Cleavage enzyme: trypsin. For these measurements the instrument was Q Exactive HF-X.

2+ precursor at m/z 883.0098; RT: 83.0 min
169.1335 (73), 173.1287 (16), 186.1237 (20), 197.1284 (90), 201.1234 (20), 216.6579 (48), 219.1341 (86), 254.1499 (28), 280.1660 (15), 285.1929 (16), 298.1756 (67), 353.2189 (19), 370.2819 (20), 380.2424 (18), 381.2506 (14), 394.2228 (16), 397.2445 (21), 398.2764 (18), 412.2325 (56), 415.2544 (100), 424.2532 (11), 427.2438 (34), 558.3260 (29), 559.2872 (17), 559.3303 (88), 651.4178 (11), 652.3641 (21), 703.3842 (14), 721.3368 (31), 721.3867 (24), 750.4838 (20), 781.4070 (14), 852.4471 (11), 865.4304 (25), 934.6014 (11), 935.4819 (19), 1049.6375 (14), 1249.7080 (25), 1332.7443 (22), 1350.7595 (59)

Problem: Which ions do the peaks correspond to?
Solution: 219.1341 y2, 415.2544 y4, 186.1237 b2, 285.1929 b3, 398.2764 b4, 651.4178 b7, 750.4838 b8, 934.6014 b10, 1049.6375 b11, 1249.7080 b13, 1350.7595 b14, 201.1234 y2-18, 397.2445 y4-18, 381.2506 b4-17, 1332.7443 b14-18, 370.2819 a4, 254.1499 int. PGV, 280.1660 int. TPV-18, 298.1756 int. TPV, 353.2189 int. PGVV, 424.2532 int. PGVVA

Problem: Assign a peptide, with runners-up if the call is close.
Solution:
- GKVLPGVVALDEATPVTV - 0.99

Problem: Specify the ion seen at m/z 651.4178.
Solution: m/z: 651.4178 | Ion: b7 | Description: the first 7 residues (GKVLPGV), charge 1+

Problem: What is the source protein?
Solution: Phosphoglycerate kinase 2, chloroplastic (At1g56190, P50318), residues 461 to 478 (other genes whose proteins hold it: 1).